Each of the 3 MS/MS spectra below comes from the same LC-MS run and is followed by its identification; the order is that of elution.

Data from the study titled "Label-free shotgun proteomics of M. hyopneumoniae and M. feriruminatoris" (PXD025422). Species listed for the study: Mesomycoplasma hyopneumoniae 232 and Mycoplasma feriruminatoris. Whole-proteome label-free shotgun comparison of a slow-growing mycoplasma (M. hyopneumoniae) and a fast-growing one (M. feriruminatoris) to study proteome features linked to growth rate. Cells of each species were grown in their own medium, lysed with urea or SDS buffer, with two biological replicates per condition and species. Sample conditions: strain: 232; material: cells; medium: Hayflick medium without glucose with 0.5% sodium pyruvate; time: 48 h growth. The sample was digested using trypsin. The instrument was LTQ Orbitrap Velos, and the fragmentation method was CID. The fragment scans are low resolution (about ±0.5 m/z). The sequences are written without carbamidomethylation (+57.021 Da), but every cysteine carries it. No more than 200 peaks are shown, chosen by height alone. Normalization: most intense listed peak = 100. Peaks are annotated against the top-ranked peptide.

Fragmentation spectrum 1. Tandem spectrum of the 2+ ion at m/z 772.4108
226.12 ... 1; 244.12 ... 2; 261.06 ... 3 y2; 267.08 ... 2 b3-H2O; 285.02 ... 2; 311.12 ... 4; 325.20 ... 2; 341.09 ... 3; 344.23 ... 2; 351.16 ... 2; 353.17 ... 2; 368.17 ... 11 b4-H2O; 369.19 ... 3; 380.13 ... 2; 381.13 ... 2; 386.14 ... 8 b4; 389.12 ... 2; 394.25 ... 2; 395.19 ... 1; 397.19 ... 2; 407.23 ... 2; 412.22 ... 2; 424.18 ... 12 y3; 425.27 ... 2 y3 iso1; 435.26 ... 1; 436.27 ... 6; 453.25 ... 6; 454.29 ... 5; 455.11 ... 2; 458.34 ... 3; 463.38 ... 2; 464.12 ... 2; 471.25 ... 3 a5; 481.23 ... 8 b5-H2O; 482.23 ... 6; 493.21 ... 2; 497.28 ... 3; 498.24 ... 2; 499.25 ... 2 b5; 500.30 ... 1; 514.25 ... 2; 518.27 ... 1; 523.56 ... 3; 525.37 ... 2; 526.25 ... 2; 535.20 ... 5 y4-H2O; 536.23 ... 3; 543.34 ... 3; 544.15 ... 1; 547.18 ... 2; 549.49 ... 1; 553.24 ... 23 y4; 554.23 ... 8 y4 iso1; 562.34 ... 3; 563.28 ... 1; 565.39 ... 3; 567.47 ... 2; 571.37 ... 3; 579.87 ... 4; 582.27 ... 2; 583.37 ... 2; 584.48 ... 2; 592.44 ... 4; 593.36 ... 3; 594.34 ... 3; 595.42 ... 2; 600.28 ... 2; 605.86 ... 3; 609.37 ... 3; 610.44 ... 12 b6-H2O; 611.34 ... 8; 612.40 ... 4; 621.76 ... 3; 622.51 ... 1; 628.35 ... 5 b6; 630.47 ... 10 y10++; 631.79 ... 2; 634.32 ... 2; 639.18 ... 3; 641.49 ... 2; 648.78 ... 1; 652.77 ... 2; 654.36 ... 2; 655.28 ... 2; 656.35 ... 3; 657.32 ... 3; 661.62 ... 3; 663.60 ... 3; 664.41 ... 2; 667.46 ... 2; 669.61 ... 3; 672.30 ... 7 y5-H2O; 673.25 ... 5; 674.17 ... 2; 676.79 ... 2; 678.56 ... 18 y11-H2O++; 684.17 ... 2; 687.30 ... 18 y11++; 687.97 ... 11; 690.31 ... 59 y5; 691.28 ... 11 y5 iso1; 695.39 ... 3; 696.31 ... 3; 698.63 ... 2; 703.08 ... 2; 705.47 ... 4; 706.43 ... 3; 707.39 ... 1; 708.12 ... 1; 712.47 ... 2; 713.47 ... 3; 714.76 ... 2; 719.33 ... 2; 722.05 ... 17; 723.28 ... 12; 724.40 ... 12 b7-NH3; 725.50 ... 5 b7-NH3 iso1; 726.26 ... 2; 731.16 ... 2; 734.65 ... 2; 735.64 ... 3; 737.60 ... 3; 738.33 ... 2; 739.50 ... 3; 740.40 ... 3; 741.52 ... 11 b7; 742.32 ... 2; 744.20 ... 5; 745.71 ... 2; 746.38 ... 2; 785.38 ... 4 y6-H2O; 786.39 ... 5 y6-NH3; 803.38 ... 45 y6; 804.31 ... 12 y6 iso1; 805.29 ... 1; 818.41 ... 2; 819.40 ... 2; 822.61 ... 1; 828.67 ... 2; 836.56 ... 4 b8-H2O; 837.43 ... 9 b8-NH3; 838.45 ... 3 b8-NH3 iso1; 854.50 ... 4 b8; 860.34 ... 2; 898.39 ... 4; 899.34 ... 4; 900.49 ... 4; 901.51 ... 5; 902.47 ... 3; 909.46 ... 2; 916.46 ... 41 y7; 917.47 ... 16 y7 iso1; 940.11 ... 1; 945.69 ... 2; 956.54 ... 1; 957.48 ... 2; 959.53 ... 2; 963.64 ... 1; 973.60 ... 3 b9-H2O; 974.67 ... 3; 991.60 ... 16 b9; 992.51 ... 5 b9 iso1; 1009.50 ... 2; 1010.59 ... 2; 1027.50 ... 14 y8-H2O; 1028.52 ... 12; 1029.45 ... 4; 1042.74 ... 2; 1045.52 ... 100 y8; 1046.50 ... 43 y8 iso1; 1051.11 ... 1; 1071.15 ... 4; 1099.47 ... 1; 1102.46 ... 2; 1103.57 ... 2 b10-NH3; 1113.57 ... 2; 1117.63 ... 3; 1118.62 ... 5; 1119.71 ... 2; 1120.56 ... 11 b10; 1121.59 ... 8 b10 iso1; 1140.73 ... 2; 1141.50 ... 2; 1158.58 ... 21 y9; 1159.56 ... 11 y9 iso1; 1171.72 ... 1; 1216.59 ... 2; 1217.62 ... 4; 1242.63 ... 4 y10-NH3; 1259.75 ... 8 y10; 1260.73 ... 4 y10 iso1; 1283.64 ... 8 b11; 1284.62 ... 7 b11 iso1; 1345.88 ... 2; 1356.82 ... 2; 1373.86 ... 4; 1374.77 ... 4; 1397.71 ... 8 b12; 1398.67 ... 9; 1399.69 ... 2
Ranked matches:
- GLNTIEIIHEYNK (confidence 0.99)

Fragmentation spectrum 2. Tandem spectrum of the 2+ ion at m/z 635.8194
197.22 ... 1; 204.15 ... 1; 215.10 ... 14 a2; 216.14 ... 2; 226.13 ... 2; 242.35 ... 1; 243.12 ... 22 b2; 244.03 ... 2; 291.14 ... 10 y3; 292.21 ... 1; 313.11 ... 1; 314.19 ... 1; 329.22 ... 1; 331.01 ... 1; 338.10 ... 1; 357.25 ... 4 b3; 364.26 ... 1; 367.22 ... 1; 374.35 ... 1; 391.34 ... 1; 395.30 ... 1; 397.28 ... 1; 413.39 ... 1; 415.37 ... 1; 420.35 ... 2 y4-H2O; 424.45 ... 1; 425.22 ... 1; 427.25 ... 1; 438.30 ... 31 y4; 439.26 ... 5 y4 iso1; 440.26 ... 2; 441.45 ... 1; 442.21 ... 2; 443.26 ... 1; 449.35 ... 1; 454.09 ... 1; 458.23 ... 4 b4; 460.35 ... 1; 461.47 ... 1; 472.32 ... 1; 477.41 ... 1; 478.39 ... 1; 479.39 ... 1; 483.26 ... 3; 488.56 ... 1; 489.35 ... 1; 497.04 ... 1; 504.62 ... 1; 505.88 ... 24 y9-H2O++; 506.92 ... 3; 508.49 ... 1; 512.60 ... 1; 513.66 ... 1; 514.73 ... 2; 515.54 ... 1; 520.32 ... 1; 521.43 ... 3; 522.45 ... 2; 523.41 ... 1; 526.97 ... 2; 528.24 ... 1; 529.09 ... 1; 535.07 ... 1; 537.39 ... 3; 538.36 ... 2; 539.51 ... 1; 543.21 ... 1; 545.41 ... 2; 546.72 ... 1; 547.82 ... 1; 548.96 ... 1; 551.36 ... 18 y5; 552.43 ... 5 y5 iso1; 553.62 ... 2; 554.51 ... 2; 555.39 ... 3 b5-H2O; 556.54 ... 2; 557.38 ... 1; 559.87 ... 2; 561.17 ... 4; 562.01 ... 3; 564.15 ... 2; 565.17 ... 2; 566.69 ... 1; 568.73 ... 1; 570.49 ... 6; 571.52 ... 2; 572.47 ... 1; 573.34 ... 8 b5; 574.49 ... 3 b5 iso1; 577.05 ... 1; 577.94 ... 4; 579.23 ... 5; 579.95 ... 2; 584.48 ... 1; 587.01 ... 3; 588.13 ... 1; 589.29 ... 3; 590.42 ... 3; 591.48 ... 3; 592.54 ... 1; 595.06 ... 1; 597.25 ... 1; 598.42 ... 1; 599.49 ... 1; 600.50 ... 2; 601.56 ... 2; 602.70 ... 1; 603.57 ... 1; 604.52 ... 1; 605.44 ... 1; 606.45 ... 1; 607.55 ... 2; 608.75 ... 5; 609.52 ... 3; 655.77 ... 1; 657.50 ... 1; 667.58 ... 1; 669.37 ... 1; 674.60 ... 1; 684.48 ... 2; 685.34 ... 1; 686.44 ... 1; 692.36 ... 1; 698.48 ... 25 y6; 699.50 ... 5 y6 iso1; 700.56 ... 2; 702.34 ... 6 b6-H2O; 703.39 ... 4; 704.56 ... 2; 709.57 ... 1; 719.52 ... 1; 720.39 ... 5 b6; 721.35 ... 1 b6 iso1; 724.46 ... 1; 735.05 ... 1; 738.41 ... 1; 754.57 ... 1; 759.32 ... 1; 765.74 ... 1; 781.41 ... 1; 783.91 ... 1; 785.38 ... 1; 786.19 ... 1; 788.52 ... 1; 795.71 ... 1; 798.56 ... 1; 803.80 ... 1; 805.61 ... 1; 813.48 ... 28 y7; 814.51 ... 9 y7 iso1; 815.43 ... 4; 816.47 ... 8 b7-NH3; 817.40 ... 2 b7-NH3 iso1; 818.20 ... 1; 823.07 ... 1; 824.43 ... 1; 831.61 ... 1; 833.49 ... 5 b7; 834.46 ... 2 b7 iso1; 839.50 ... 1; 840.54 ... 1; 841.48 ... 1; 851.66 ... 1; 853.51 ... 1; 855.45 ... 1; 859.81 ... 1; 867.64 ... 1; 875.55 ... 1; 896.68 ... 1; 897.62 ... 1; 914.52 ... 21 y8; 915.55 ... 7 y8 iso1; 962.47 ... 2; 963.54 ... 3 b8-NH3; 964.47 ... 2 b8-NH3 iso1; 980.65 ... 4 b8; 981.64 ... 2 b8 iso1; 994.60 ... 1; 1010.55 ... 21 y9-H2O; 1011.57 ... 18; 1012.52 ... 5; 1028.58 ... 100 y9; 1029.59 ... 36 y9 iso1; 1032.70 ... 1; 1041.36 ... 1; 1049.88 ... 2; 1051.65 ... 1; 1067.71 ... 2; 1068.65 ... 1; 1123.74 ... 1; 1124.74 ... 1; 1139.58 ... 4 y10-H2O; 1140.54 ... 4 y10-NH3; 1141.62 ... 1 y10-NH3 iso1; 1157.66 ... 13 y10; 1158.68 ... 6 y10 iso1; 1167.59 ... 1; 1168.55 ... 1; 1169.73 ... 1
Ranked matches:
- IENTDFIFSGK (confidence 0.99)

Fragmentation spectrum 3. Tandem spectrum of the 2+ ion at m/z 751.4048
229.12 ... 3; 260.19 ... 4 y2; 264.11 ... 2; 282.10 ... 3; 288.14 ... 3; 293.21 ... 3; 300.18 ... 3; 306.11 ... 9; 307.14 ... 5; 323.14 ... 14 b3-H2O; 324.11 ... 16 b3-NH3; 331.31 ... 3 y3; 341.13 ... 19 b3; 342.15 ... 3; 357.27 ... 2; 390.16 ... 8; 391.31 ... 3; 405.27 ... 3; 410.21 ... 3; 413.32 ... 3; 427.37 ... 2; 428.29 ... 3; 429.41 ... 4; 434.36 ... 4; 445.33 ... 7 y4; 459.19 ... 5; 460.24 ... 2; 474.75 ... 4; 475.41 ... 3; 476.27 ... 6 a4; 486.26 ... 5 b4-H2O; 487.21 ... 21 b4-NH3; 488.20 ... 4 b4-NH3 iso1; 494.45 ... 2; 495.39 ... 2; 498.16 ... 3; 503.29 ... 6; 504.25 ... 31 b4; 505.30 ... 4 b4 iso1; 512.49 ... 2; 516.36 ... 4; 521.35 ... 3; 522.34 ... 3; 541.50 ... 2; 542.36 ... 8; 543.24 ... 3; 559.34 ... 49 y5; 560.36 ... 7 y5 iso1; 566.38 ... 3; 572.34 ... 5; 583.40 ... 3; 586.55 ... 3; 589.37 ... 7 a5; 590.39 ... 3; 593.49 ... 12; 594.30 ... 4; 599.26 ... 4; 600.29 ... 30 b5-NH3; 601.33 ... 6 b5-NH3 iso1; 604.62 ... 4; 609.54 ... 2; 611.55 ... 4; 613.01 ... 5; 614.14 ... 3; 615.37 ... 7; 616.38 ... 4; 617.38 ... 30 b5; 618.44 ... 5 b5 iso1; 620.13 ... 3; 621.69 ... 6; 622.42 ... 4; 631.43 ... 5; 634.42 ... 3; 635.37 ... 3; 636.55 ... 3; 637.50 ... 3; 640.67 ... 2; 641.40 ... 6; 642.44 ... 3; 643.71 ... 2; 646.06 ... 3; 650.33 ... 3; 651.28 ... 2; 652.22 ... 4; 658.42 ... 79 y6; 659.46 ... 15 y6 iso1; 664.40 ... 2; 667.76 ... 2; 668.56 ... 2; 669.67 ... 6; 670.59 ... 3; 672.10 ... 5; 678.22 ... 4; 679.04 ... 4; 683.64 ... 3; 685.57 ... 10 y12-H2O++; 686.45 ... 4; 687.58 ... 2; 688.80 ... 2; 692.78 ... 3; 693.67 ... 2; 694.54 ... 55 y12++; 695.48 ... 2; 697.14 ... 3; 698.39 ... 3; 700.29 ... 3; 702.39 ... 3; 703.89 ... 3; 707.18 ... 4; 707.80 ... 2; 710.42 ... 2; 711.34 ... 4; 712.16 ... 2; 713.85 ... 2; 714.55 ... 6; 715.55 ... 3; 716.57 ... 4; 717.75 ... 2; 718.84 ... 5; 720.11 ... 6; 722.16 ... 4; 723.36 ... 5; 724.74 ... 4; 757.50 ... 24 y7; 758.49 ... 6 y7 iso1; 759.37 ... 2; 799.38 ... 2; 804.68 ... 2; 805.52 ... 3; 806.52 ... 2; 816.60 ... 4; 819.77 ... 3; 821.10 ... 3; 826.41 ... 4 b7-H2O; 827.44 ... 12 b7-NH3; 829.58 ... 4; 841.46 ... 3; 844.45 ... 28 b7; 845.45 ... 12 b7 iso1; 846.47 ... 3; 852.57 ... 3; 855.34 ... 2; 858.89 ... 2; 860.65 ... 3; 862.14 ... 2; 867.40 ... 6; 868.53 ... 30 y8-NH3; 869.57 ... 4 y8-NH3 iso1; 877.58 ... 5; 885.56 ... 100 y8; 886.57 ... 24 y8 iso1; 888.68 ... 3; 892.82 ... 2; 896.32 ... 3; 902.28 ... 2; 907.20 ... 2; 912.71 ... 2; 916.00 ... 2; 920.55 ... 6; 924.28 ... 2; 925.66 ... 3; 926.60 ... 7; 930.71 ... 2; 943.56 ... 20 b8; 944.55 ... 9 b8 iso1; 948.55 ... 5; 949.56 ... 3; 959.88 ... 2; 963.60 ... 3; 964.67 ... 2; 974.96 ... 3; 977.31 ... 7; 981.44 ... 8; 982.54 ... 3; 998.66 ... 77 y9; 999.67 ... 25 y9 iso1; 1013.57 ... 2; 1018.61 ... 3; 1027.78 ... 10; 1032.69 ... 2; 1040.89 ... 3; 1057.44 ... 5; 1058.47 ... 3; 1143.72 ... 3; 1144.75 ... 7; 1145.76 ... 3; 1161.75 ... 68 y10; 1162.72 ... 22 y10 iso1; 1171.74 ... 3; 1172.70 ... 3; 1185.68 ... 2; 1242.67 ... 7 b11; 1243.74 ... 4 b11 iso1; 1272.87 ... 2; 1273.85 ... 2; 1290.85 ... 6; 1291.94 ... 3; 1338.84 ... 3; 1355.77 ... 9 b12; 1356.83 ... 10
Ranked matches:
- NPEYIQVVNNAIK (confidence 0.99)